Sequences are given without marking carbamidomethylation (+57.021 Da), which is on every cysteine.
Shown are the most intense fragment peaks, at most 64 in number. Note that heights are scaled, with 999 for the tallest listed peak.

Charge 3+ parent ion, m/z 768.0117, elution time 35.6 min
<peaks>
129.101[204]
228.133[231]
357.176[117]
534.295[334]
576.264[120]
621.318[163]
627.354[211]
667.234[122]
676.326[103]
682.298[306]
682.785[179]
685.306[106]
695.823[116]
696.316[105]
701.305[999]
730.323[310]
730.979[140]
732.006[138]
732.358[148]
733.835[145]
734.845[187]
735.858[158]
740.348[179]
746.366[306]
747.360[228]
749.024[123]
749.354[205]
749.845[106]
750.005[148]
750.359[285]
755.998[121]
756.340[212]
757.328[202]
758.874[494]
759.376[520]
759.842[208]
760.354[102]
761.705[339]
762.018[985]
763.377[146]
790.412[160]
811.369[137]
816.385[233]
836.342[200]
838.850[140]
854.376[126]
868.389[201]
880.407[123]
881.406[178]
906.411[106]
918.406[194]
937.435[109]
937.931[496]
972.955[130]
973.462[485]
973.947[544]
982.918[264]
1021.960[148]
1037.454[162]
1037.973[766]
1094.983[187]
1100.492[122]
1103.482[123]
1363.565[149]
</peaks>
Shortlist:
  LSHEESQKPDLSDWEWCR (0.90)
Calculated mass: 2301.0120 Da
Precursor mass error: +0.5 ppm
Intensity explained: 25%
Neutral mass: 2301.013 Da
Peak annotations: 576.264 b(10)++; 676.326 b(12)++; 682.298 y(10)++; 701.305 y(16)+++; 733.835 b(13)++; 762.018 precursor-H2O+++; 811.369 b(7)+; 836.342 y(5)+; 918.406 y(14)++; 982.918 y(15)++; 1094.983 y(17)++; 1363.565 y(10)+

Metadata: Experimental condition: run type: standard. Tandem mass spectra were obtained by HCD. No biological sample was used; the peptides were synthesised.